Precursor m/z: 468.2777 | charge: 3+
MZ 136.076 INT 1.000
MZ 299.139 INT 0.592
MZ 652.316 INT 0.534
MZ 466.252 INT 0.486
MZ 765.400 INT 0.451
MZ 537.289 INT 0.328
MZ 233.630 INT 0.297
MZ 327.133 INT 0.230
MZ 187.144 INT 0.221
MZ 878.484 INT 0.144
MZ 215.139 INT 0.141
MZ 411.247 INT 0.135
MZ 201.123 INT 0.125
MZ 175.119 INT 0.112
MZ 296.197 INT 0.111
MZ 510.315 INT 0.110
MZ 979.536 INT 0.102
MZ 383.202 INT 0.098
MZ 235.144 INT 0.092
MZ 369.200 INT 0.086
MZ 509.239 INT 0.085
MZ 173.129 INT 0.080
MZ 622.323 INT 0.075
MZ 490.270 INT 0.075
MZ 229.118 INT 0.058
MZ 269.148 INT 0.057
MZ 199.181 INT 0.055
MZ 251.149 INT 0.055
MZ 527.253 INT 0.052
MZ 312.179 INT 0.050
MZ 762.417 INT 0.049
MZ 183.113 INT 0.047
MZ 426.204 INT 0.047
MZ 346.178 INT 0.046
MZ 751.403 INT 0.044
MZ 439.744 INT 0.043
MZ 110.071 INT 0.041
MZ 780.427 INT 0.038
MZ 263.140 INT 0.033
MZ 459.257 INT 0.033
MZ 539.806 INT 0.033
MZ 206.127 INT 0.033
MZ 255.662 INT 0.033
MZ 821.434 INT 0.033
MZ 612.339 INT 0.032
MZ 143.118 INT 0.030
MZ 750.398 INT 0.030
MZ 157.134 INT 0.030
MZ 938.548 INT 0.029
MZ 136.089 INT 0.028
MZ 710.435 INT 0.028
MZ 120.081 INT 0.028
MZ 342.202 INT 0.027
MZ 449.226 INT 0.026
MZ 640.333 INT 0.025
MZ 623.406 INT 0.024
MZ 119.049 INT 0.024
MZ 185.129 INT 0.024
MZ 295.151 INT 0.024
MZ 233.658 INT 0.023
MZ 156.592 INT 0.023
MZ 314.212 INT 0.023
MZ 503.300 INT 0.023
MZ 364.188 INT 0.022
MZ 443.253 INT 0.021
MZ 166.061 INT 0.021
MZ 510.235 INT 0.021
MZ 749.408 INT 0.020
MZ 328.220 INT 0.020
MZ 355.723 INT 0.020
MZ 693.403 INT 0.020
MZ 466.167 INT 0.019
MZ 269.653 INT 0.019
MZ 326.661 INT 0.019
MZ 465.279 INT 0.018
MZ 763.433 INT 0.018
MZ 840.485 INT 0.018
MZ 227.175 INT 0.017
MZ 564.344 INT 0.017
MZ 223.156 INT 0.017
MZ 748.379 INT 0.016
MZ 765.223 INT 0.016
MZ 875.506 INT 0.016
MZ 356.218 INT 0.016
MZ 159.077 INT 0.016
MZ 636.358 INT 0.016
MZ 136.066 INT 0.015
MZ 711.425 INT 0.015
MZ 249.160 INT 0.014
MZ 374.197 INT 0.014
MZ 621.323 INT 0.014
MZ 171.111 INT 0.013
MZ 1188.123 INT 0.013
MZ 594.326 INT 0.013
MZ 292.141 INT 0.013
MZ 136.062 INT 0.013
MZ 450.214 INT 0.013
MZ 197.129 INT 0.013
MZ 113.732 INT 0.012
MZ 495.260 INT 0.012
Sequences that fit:
  LHTLVESLVVHR 90%
Modifications: none; Chemical formula: C63H107N19O17; Precursor error: +1.5 ppm; Intensity explained: 12%; Bonds covered: 9 of 11; Observed mass: 1401.811 Da
Fragment matches: 175.119 = y1 | 312.179 = y2 | 156.592 = y2++ | 411.247 = y3 | 206.127 = y3++ | 510.315 = y4 | 255.662 = y4++ | 623.406 = y5 | 710.435 = y6 | 355.723 = y6++ | 938.548 = y8 | 251.149 = b2 | 465.279 = b4 | 564.344 = b5 | 693.403 = b6 | 780.427 = b7 | 295.151 = y2-NH3 | 636.358 = y11-H2O++ | 762.417 = b7-H2O | 875.506 = b8-H2O | 223.156 = a2 | 110.071 = imm H
Probable co-eluting peptide: YYVTIIDAPGHR (3+, m/z 468.91): 327.133 = b2 | 369.200 = y3 | 426.204 = b3 | 466.252 = y4 | 527.253 = b4 | 537.289 = y5 | 640.333 = b5 | 652.316 = y6 | 765.400 = y7 | 878.484 = y8 | 979.536 = y9

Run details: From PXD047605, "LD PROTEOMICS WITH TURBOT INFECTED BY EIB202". Taxonomy: Scophthalmus maximus. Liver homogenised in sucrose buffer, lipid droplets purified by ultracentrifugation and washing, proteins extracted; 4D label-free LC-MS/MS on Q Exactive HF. The proteins underwent trypsin digestion. Acquisition details: instrument Q Exactive HF, fragmentation HCD.